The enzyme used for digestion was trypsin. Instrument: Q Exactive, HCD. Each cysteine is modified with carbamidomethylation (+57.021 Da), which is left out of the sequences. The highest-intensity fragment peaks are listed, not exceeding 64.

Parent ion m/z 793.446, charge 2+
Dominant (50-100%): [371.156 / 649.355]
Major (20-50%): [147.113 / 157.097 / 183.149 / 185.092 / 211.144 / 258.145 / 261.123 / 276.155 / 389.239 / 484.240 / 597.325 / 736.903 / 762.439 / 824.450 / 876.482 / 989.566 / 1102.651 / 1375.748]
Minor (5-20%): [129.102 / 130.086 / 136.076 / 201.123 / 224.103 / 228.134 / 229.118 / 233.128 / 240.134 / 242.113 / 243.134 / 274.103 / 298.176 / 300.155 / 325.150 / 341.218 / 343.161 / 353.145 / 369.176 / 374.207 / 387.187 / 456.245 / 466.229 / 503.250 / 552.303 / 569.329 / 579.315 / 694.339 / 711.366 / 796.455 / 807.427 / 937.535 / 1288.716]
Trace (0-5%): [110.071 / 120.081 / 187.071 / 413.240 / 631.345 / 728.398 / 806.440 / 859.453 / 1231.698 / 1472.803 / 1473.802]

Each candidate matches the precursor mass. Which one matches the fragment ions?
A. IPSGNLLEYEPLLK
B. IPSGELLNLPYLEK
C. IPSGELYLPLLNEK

The peptide is IPSGELLNLPYLEK (B).

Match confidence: confident
Explained peaks: {"y1-H2O": 129.102, "y1-NH3": 130.086, "immonium Y": 136.076, "y1": 147.113, "internal PS-CO": 157.097, "a2": 183.149, "internal PS": 185.092, "internal GE": 187.071, "b2": 211.144, "internal PSG-H2O": 224.103, "internal LN": 228.134, "internal PY-CO": 233.128, "internal PSG": 242.113, "internal EL": 243.134, "y2-H2O": 258.145, "internal PY": 261.123, "internal SGE": 274.103, "y2": 276.155, "b3": 298.176, "internal GEL": 300.155, "internal LLN": 341.218, "internal PSGE": 371.156, "internal LPY": 374.207, "internal SGEL": 387.187, "y3": 389.239, "internal GELL": 413.240, "a5": 456.245, "b5-H2O": 466.229, "b5": 484.240, "internal PYLE": 503.250, "y4": 552.303, "a6": 569.329, "b6-H2O": 579.315, "b6": 597.325, "y5-H2O": 631.345, "y5": 649.355, "y13^2": 736.903, "y6": 762.439, "a8": 796.455, "b8-H2O": 806.440, "b8-NH3": 807.427, "b8": 824.450, "y7-NH3": 859.453, "y7": 876.482, "b9": 937.535, "y8": 989.566, "y9": 1102.651, "y10": 1231.698, "y11": 1288.716, "y12": 1375.748, "y13": 1472.803, "y13 M+1": 1473.802}